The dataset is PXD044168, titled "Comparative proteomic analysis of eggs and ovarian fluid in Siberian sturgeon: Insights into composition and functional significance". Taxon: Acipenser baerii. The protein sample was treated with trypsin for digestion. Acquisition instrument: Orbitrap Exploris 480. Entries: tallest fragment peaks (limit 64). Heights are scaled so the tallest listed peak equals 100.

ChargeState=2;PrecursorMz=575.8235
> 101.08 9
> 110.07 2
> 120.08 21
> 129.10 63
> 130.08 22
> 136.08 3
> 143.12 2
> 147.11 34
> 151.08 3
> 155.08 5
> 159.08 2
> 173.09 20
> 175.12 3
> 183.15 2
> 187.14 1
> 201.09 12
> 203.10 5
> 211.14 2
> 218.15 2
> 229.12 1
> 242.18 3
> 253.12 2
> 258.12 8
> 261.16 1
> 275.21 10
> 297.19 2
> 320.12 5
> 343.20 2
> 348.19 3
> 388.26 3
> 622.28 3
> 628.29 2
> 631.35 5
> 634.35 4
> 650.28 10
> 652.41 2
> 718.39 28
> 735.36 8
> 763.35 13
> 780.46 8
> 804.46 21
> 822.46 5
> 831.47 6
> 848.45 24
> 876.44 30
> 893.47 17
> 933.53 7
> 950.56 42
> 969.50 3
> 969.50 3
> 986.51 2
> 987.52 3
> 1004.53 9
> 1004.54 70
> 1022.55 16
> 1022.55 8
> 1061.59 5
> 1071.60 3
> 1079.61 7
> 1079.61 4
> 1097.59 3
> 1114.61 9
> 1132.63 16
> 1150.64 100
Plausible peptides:
1) AEGLQEILKK with a sodium ion in place of a proton (+21.982 Da) (unlocalised): probable, 90%
Matched peaks:
147.11 y1
275.21 y2
780.46 y6
950.56 y8
1079.61 y9
650.28 b6
876.44 b8
1004.54 b9
130.08 y1-NH3
1061.59 y9-H2O
987.52 b9-NH3
173.09 a2
848.45 a8
1150.64 prec